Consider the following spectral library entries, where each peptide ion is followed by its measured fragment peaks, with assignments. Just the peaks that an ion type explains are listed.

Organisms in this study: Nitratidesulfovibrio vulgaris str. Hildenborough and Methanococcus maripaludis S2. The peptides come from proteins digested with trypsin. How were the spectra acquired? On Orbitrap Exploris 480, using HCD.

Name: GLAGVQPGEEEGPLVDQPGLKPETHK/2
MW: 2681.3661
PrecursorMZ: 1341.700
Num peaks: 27
228.136 9 int VQ
284.174 10 y2
285.156 11 int GVQ
299.172 24 b4
370.247 43 a5
385.221 17 y3
398.242 49 b5
498.305 26 a6
526.302 39 b6
542.213 18 int PGEEE
593.306 10 y5-H2O
611.317 100 y5
739.413 25 y6
809.413 14 b9
909.511 10 y8
938.461 10 b10
1006.572 58 y9
1067.510 14 b11
1070.546 24 y20-NH3(2+)
1116.626 10 y10-H2O
1117.609 47 y10-NH3
1249.661 30 y11
1333.197 48 precursor-NH3(2+)
1334.671 10 b14
1548.766 19 b16
1549.768 24 b16+i
1615.900 13 y15
Match probability: 98%

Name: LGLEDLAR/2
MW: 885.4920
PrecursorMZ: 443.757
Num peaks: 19
143.118 8 a2
171.113 13 b2
175.120 7 y1
215.140 4 int LE-CO
229.131 1 y2-NH3
243.135 5 int LE
246.157 4 y2
284.199 3 b3
300.157 2 int GLE
358.164 1 int LED
358.703 3 y6(2+)
359.243 14 y3
415.187 1 int GLED
474.269 32 y4
585.301 6 y5-H2O
603.312 57 y5
716.397 29 y6
755.411 15 y7-H2O
773.418 100 y7
Match probability: 99%

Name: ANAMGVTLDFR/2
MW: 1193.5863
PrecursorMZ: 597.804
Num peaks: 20
120.081 7 F immonium
158.094 7 a2
169.062 7 b2-NH3
175.121 11 y1
186.088 45 b2
187.144 12 int TL-CO
201.125 21 int VT
215.141 6 int TL
229.119 9 int LD
240.100 6 b3-NH3
257.125 42 b3
322.189 42 y2
428.158 4 b5-NH3
437.215 5 y3
550.300 8 y4
651.349 41 y5
750.416 12 y6
807.440 100 y7
938.480 39 y8
1009.516 24 y9
Match probability: 99%

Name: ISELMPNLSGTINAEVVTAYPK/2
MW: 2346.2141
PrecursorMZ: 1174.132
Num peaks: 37
129.103 20 y1-H2O
147.114 8 y1
201.125 13 b2
212.104 24 int PN
243.136 9 int EL
244.166 42 y2
245.133 13 int LM
312.157 41 b3-H2O
325.189 26 int PNL
330.167 100 b3
407.232 19 y3
412.220 12 int PNLS
415.257 23 a4
433.213 8 int TAYP
443.257 54 b4
461.208 49 int SELM
546.300 12 a5
556.281 13 b5-H2O
574.293 23 b5
579.317 22 y5
678.384 17 y6
777.454 9 y7
785.392 8 b7
878.471 12 y17-H2O(2+)
878.970 14 y17-NH3(2+)
887.479 61 y17(2+)
898.473 7 b8
906.491 12 y8
952.996 12 y18(2+)
977.534 12 y9
1091.577 27 y10
1204.667 15 y11
1305.702 11 y12
1362.731 37 y13
1449.768 50 y14
1562.852 10 y15
1773.958 62 y17
Match probability: 90%